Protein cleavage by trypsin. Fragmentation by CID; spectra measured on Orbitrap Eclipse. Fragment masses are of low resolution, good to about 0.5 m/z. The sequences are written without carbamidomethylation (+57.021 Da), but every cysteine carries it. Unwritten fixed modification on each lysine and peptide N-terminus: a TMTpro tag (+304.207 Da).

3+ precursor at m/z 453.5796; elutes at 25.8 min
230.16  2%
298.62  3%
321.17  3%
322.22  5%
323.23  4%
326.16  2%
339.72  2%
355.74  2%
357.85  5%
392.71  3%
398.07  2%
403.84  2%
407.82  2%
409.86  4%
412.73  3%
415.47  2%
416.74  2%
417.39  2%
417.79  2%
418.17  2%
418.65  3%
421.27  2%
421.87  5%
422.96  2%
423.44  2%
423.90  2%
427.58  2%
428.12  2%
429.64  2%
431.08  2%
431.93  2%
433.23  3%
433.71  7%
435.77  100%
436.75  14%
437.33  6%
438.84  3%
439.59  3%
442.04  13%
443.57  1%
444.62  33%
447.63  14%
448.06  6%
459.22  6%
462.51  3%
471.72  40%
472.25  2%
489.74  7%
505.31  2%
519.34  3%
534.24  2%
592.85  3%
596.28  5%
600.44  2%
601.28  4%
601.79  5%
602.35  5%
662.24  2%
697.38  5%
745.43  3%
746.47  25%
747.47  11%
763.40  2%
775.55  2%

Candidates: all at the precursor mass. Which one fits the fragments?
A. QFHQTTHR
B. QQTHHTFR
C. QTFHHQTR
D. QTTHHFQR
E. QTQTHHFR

Which one? E, QTQTHHFR. How many b and y ions match? 5 for A, 7 for B, 7 for C, 4 for D and 13 for E.

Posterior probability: 0.99
Explained peaks: [(746.47, "b4-NH3"), (447.63, "parent-H2O^3+"), (442.04, "b5-H2O^2+"), (747.47, "b4-NH3 isotope"), (459.22, "y3"), (596.28, "y4"), (322.22, "y2"), (697.38, "y5"), (519.34, "b6^2+"), (592.85, "b7^2+"), (745.43, "b4-H2O"), (433.23, "b1"), (763.40, "b4")]